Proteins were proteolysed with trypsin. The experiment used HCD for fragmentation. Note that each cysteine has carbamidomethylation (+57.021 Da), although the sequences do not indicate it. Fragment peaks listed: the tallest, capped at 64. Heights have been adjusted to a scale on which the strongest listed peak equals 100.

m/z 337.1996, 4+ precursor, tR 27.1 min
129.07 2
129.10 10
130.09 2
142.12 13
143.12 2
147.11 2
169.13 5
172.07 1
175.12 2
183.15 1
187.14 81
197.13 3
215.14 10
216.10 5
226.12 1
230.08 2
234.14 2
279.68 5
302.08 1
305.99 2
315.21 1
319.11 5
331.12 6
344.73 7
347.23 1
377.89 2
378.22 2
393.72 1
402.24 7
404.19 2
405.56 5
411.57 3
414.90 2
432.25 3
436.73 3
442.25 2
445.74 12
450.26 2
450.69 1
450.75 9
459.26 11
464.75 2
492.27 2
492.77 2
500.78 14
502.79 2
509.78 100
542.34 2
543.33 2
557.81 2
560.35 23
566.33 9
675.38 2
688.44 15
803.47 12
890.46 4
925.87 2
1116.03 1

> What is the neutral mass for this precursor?
A neutral mass of 1344.769 Da follows from (m/z − 1.00728) × 4.

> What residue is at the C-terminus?
Lysine, symbol K.

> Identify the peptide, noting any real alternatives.
ITITNDKGRLSK - near certain

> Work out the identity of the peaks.
y1 at 147.11 | y2 at 234.14 | y3 at 347.23 | y5 at 560.35 | y6 at 688.44 | y6++ at 344.73 | y7 at 803.47 | y7++ at 402.24 | y8++ at 459.26 | y9++ at 509.78 | y10++ at 566.33 | y10+++ at 377.89 | y11+++ at 411.57 | b2 at 215.14 | b7++ at 393.72 | y1-H2O at 129.10 | y1-NH3 at 130.09 | y5-H2O at 542.34 | y5-NH3 at 543.33 | y8-H2O++ at 450.26 | y8-NH3++ at 450.75 | y9-H2O++ at 500.78 | y10-NH3++ at 557.81 | b2-H2O at 197.13 | a2 at 187.14 | int(TN) at 216.10 | int(ND) at 230.08 | int(TND) at 331.12 | y10+++ iso1 at 378.22